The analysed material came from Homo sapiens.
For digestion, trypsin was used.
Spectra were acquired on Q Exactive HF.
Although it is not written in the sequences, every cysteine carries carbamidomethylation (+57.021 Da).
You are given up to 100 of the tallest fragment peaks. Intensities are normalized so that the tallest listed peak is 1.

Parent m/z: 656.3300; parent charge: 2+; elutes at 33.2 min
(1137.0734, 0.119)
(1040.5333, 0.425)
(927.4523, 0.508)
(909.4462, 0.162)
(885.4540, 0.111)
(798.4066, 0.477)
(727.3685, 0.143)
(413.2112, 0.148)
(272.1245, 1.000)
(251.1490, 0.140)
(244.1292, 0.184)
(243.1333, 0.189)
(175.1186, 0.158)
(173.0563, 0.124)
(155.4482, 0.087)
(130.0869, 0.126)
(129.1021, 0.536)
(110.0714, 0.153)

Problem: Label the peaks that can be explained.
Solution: y3 +HEK at 413.2112; y6 +SIN at 727.3685; y7 +A at 798.4066; y8 +E at 927.4523; y9 +I at 1040.5333; b2 +DG at 173.0563; b3 +V at 272.1245; y1-H2O at 129.1021; y1-NH3 at 130.0869; y8-H2O at 909.4462; a3 at 244.1292; internal IE at 243.1333; imm. H at 110.0714

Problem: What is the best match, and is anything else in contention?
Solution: DGVIEASINHEK
Certainty: high, 99%

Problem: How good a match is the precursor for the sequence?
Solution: The m/z calculates to 656.3306, so the error is -0.9 ppm.

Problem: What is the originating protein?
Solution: 26S proteasome non-ATPase regulatory subunit 3 (PSMD3, O43242), residues 444 to 455.

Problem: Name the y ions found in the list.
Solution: y3, y6, y7, y8 and y9.

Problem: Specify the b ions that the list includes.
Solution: b2 and b3.